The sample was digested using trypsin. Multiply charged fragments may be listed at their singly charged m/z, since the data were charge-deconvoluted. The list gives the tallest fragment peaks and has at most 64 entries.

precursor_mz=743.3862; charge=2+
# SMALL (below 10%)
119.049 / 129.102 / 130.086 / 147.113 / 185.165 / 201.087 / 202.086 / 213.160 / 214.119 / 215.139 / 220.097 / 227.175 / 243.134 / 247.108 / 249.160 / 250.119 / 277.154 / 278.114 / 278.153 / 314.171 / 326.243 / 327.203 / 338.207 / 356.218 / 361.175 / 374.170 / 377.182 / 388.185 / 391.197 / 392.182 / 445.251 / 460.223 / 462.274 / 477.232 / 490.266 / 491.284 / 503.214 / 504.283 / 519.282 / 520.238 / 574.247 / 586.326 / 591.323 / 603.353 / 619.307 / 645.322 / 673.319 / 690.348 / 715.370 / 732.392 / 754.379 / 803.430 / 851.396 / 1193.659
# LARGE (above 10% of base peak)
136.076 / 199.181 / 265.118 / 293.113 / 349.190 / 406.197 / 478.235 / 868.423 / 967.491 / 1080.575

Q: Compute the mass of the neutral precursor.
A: That works out to 1484.758 Da: (m/z − 1.00728) × 2.

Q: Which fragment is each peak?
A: b2 293.113, immonium Y 136.076, a2 265.118, b3 406.197, y8 967.491, y7 868.423, y4 478.235, y3 349.190, internal-LL-CO 199.181, y9 1080.575, internal-LL 227.175, y1 147.113, internal-VNY 377.182, internal-NY 278.114, y10 1193.659, y5 591.323, y6 754.379, y2 278.153, internal-EL 243.134, internal-NYI 391.197, internal-VN 214.119, internal-IEA 314.171, internal-NY-CO 250.119, y4-H2O 460.223, internal-NYIE 520.238, internal-LVN 327.203, y1-H2O 129.102, internal-LVNY 490.266, internal-ELL 356.218, y1-NH3 130.086, internal-YI 277.154, internal-EL-CO 215.139, internal-LV-CO 185.165, internal-YI-CO 249.160, a4 491.284, internal-LV 213.160, y7-NH3 851.396, internal-YIEA 477.232, b4 519.282, internal-ELL-H2O 338.207, internal-EA 201.087, b3-H2O 388.185, b6 732.392, internal-LLV 326.243, b6-NH3 715.370

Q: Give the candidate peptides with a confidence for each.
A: YELLVNYIEAMK
ID confidence: 0.99

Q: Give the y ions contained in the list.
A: y1, y2, y3, y4, y5, y6, y7, y8, y9 and y10.